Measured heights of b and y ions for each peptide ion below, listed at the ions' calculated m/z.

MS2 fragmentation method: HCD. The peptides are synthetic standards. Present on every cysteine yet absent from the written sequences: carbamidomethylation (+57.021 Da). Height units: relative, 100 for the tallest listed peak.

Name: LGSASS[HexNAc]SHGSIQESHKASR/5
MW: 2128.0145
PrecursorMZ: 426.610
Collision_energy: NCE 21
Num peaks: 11
171.1128 23 b(2)
258.1448 4 b(3)
343.1906 2 y(6)^2
407.7119 9 y(7)^2
475.2394 1 y(13)^3
571.9432 15 y(14)^3
599.6185 8 b(16)^3
600.3100 5 y(11)^2
600.9539 100 y(15)^3
624.6329 92 y(16)^3
814.4166 5 y(7)

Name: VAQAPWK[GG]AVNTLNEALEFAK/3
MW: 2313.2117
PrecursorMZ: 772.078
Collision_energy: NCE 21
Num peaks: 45
147.1128 3 y(1)
171.1128 11 b(2)
218.1499 3 y(2)
299.1714 32 b(3)
365.2183 4 y(3)
370.2085 39 b(4)
448.2429 2 b(7)^2
461.2375 2 y(8)^2
467.2613 2 b(5)
483.7614 4 b(8)^2
494.2609 6 y(4)
517.7795 1 y(9)^2
533.2957 6 b(9)^2
568.3033 4 y(10)^2
590.3171 3 b(10)^2
607.3450 6 y(5)
625.3248 6 y(11)^2
640.8409 11 b(11)^2
653.3406 3 b(6)
674.8590 5 y(12)^2
678.3821 9 y(6)
697.3830 8 b(12)^2
710.3776 4 y(13)^2
754.4044 3 b(13)^2
807.4247 9 y(7)
818.9257 4 b(14)^2
831.4465 3 y(14)^2
854.4443 2 b(15)^2
895.4785 3 b(7)
910.9863 3 b(16)^2
921.4677 43 y(8)
924.4861 4 y(15)^2
966.5156 7 b(8)
973.0125 100 y(16)^2
975.5076 3 b(17)^2
1008.5311 35 y(17)^2
1034.5516 11 y(9)
1065.5840 7 b(9)
1072.5604 13 y(18)^2
1108.0790 4 y(19)^2
1135.5994 7 y(10)
1179.6270 1 b(10)
1249.6423 13 y(11)
1348.7107 2 y(12)
1419.7478 2 y(13)

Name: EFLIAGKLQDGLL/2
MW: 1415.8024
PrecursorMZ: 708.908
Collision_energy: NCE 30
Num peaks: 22
132.1019 12 y(1)
245.1860 8 y(2)
277.1183 100 b(2)
390.2024 66 b(3)
417.2344 2 y(4)
503.2864 10 b(4)
545.2930 6 y(5)
558.3084 1 b(10)^2
574.3235 5 b(5)
586.8192 2 b(11)^2
658.3770 5 y(6)
759.4399 1 b(7)
786.4720 6 y(7)
843.4935 44 y(8)
872.5240 3 b(8)
914.5306 73 y(9)
1000.5826 3 b(9)
1027.6146 30 y(10)
1115.6095 2 b(10)
1140.6987 9 y(11)
1172.6310 8 b(11)
1285.7151 2 b(12)